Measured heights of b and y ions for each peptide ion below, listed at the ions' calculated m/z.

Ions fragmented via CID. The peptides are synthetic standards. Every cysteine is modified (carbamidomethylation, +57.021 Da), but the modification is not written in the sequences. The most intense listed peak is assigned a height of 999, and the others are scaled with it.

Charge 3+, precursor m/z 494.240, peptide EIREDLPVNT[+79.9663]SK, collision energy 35
243.1339 20 b_2
314.6387 70 y_5^2
363.1651 999 y_6^2
378.6980 80 b_6^2
415.1588 10 y_3
419.7072 20 y_7^2
427.2243 30 b_7^2
476.7585 80 b_8^2
477.2206 60 y_8^2
529.2018 50 y_4
619.7925 40 y_10^2
628.2702 60 y_5
643.3046 30 b_5
725.3229 290 y_6
756.3887 110 b_6

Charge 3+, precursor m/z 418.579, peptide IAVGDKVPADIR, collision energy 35
185.1284 140 b_2
284.1969 30 b_3
286.1635 200 y_5^2
288.2030 90 y_2
335.6978 20 y_6^2
342.2080 30 b_7^2
399.7452 60 y_7^2
403.2299 30 y_3
457.2587 20 y_8^2
474.2671 10 y_4
483.7664 30 b_10^2
485.7694 270 y_9^2
535.3036 999 y_10^2
570.8222 180 y_11^2
571.3198 230 y_5
584.3402 30 b_6
683.4086 70 b_7

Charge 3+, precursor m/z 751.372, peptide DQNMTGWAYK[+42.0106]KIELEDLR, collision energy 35
244.0928 70 b_2
288.2030 100 y_2
323.1819 10 y_5^2
358.1357 60 b_3
403.2299 30 y_3
444.2453 10 y_7^2
489.1762 70 b_4
508.2928 80 y_8^2
532.2725 90 y_4
590.2239 50 b_5
593.3455 50 y_9^2
619.2690 20 b_10^2
645.3566 180 y_5
647.2454 30 b_6
674.8772 120 y_10^2
683.3165 30 b_11^2
710.3958 120 y_11^2
739.8585 360 b_12^2
774.3992 180 y_6
803.4354 110 y_12^2
804.3798 150 b_13^2
831.9461 250 y_13^2
833.3246 60 b_7
860.9218 100 b_14^2
882.4700 719 y_14^2
887.4833 90 y_7
904.3618 60 b_8
925.4431 60 b_15^2
947.9902 260 y_15^2
982.9565 80 b_16^2
1005.0117 999 y_16^2
1015.5782 20 y_8
1039.4987 30 b_17^2
1067.4250 10 b_9
1185.6837 10 y_9
1237.5306 30 b_10

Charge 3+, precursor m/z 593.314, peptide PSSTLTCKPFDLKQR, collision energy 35
185.0921 67 b_2
272.1241 22 b_3
272.6819 78 y_4^2
303.1775 44 y_2
373.1718 33 b_4
403.7296 11 y_6^2
431.2725 55 y_3
452.2560 166 y_7^2
486.2558 67 b_5
516.3035 78 y_8^2
544.3566 200 y_4
587.3035 22 b_6
617.7922 67 b_11^2
646.8427 289 y_10^2
659.3835 78 y_5
703.3846 178 y_11^2
738.3818 22 b_13^2
747.3342 22 b_7
753.9085 266 y_12^2
797.4245 999 y_13^2
802.4111 44 b_14^2
806.4519 33 y_6
840.9406 411 y_14^2
875.4291 55 b_8
903.5047 333 y_7
1031.5996 22 y_8
1234.5773 22 b_11

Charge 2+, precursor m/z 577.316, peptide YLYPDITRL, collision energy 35
277.1547 370 b_2
288.2030 10 y_2
357.7109 40 y_6^2
389.2507 50 y_3
439.2425 460 y_7^2
440.2180 519 b_3
495.7846 10 y_8^2
502.3347 120 y_4
511.7689 529 b_8^2
537.2708 40 b_4
617.3617 30 y_5
652.2977 10 b_5
714.4145 999 y_6
765.3818 30 b_6
877.4778 490 y_7
1022.5306 30 b_8

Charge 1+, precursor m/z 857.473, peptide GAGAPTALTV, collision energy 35
455.2249 60 b_6
526.2620 310 b_7
601.3555 999 y_6
639.3461 999 b_8
672.3926 70 y_7
729.4141 120 y_8
740.3937 789 b_9

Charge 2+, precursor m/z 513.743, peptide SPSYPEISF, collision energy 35
166.0863 694 y_1
253.1183 416 y_2
366.2024 111 y_3
435.1874 194 b_4
495.2449 999 y_4
532.2402 83 b_5
592.2977 222 y_5
661.2828 83 b_6
755.3610 28 y_6
774.3668 555 b_7
842.3931 56 y_7
861.3989 888 b_8

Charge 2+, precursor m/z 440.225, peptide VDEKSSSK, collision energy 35
147.1128 102 y_1
215.1026 461 b_2
321.1768 77 y_3
333.1768 897 y_6^2
344.1452 768 b_3
367.1718 77 b_7^2
390.6903 512 y_7^2
408.2089 999 y_4
536.3038 333 y_5
559.2722 26 b_5
646.3043 77 b_6
665.3464 819 y_6
733.3363 307 b_7
780.3734 230 y_7

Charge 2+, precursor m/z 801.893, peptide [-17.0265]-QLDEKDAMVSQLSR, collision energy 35
262.1510 60 y_2
340.1503 70 b_3
375.2350 110 y_3
410.7209 20 y_7^2
446.2395 80 y_8^2
457.6998 40 b_8^2
469.1929 60 b_4
503.2936 270 y_4
503.7529 80 y_9^2
550.7501 10 b_10^2
567.8004 400 y_10^2
590.3256 999 y_5
597.2878 70 b_5
614.7794 90 b_11^2
632.3217 739 y_11^2
671.3214 150 b_12^2
689.3940 979 y_6
712.3148 480 b_6
714.8374 90 b_13^2
746.3772 50 y_13^2
783.3519 240 b_7
820.4346 539 y_7
891.4717 749 y_8
914.3924 230 b_8
1006.4986 969 y_9
1013.4608 150 b_9
1100.4928 110 b_10
1134.5936 120 y_10
1228.5514 40 b_11
1341.6355 20 b_12
1428.6675 100 b_13

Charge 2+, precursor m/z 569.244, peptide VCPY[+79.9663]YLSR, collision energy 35
260.1064 250 b_2
439.6940 250 y_6^2
519.7094 80 y_7^2
781.3280 30 y_5
876.3362 30 b_6
878.3808 999 y_6

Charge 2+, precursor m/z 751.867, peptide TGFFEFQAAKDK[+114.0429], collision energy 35
261.1557 310 y_1
306.1448 180 b_3
376.1827 579 y_2
387.7089 20 y_6^2
453.2133 100 b_4
461.2431 40 y_7^2
504.2776 899 y_3
525.7643 10 y_8^2
564.2797 240 b_10^2
575.3148 869 y_4
582.2559 260 b_5
599.2986 160 y_9^2
621.7931 10 b_11^2
646.3519 999 y_5
672.8328 130 y_10^2
701.3435 120 y_11^2
729.3243 200 b_6
774.4105 320 y_6
857.3828 200 b_7
921.4789 909 y_7
928.4199 270 b_8
999.4570 360 b_9
1050.5215 430 y_8
1127.5520 210 b_10
1197.5898 210 y_9
1242.5790 350 b_11